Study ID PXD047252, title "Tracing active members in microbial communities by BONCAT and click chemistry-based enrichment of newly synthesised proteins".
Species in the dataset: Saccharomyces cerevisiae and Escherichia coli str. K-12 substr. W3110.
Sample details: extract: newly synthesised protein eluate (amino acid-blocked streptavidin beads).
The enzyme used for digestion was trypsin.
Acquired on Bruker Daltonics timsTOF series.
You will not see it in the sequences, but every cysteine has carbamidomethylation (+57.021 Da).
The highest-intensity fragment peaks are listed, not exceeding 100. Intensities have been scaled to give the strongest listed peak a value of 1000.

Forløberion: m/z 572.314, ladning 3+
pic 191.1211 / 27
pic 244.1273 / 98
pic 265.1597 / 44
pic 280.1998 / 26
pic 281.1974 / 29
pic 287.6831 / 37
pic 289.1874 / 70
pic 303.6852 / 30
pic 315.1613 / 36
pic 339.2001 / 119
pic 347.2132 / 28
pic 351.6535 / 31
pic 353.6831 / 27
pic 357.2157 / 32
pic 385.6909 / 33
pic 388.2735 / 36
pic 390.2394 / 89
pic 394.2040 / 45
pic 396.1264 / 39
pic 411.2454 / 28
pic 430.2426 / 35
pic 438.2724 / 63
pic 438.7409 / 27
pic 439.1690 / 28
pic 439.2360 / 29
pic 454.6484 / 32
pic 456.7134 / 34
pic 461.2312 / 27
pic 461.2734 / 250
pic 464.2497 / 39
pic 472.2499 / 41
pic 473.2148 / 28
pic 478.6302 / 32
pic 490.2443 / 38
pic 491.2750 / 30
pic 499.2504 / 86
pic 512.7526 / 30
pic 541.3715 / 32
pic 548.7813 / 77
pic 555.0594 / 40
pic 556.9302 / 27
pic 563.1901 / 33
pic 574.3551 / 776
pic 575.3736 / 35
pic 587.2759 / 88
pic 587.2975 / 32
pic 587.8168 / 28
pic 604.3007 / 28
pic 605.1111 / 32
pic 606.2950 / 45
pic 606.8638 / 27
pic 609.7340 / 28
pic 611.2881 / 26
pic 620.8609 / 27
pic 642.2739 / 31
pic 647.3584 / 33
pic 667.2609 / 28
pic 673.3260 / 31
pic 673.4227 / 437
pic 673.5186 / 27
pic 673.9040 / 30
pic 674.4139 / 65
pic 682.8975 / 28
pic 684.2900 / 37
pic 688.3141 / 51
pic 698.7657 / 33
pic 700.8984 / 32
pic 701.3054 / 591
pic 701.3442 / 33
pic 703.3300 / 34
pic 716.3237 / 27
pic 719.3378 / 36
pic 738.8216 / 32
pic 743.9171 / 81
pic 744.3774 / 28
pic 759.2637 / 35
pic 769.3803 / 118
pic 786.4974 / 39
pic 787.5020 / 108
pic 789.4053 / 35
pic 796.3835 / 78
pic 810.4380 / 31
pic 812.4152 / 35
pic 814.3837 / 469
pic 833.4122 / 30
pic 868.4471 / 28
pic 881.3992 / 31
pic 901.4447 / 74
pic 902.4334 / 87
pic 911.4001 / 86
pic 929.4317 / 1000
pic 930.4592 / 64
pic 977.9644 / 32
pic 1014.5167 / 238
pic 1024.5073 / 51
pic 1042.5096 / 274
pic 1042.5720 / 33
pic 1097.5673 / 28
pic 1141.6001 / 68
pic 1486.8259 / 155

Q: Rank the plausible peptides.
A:
- DLSRDDLNLVLATAAK 99%

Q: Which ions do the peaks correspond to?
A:
244.1273	internal ATA
287.6831	y6^2
289.1874	y3
351.6535	b6^2
357.2157	internal LATA
390.2394	y4
456.7134	b8-17^2
461.2734	y5
472.2499	b4
512.7526	b9-18^2
574.3551	y6
587.2759	b5
673.4227	y7
684.2900	b6-18
743.9171	y14^2
786.4974	y8
929.4317	b8
1014.5167	a9
1024.5073	b9-18
1042.5096	b9
1141.6001	b10
1486.8259	y14

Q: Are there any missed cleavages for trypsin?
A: 1: after R4.